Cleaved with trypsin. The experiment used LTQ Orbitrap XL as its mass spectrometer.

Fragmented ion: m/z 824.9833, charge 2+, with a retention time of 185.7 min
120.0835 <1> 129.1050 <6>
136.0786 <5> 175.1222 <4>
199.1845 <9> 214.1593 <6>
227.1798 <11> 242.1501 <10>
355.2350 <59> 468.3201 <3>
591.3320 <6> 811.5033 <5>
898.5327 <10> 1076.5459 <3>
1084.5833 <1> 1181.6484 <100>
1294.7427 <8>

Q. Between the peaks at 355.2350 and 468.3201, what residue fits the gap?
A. Between the peaks lies a gap of 113.0851, matching leucine or isoleucine (L/I), for which the residue mass is 113.0841.

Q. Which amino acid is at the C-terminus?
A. Arginine, R.

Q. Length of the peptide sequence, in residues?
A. The peptide is 15 residues long.

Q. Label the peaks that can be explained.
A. [(175.12, "y1 +R"), (811.50, "y7"), (898.53, "y8 +S"), (1084.58, "y10 +AD"), (1181.65, "y11 +P"), (591.33, "y11++"), (1294.74, "y12 +L"), (227.18, "b2 +LL"), (355.24, "b3 +Q"), (468.32, "b4 +L"), (199.18, "a2"), (242.15, "internal-LQ")]

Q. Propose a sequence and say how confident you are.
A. LLQLPADSPVVVIER [firm, 99%]

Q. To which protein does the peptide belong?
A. Transcriptional regulator, GntR family (PP_1697, Q88M77), residues 200 to 214.

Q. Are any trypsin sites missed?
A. There are none.

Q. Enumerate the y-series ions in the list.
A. y1, y7, y8, y10, y11 and y12.

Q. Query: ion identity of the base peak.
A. For m/z 1181.6484, the assignment is y11: the last 11 residues (PADSPVVVIER), charge 1+.